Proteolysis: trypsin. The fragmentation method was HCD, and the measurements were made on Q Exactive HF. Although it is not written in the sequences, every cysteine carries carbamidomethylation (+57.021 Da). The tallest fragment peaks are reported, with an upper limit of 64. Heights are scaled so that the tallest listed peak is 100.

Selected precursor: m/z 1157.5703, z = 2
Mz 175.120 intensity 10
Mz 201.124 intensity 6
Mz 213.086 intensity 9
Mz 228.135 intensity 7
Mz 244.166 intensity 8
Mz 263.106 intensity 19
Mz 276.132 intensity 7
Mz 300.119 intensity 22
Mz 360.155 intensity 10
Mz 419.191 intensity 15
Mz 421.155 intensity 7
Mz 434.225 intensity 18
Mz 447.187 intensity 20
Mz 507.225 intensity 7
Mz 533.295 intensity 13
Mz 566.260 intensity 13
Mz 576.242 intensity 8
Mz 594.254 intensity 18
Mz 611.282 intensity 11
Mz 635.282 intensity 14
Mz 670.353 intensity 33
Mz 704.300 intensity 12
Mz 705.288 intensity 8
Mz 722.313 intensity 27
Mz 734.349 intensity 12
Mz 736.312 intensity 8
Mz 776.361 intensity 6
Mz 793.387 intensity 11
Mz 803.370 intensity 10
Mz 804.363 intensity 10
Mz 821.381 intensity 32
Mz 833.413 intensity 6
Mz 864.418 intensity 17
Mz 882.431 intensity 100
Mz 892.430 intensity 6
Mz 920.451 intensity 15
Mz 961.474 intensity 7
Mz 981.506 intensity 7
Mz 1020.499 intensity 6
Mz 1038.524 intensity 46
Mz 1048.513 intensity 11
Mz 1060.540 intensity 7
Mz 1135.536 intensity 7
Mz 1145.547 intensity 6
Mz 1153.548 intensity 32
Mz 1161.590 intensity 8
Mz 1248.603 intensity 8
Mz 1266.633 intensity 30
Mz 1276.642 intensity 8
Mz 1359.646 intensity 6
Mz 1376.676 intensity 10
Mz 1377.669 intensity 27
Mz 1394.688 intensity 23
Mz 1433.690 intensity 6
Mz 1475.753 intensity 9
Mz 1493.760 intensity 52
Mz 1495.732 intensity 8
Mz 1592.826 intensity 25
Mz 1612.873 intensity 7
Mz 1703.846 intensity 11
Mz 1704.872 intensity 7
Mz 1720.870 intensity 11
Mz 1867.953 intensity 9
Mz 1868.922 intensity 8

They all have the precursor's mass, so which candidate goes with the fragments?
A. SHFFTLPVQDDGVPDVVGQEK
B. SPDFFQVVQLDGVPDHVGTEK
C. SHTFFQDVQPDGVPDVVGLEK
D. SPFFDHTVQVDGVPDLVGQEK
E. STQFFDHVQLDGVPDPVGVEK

Choice B, SPDFFQVVQLDGVPDHVGTEK. In terms of matched b and y ions, the counts are 0 for A, 21 for B, 0 for C, 3 for D and 3 for E.

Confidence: 0.99
Assignments: {"882.43": "y8", "1493.76": "y14", "1038.52": "y10", "670.35": "y6", "1153.55": "y11", "821.38": "b7", "1266.63": "y12", "722.31": "b6", "1377.67": "y13-NH3", "1592.83": "y15", "1394.69": "y13", "300.12": "b3", "447.19": "b4", "594.25": "b5", "434.23": "y4", "864.42": "y8-H2O", "419.19": "a4", "920.45": "b8", "635.28": "int. PDFFQ", "566.26": "a5", "533.30": "y5", "704.30": "b6-H2O", "734.35": "int. PDFFQV", "793.39": "a7", "1048.51": "b9", "1703.85": "y16-NH3", "1720.87": "y16", "804.36": "b7-NH3", "1376.68": "y13-H2O", "803.37": "b7-H2O", "360.16": "int. PDF", "213.09": "int. PD", "1475.75": "y14-H2O", "1867.95": "y17", "1161.59": "b10", "576.24": "b5-H2O", "705.29": "b6-NH3", "276.13": "int. FQ", "228.14": "int. QV", "507.23": "int. PDFF", "981.51": "y9", "1135.54": "y11-H2O"}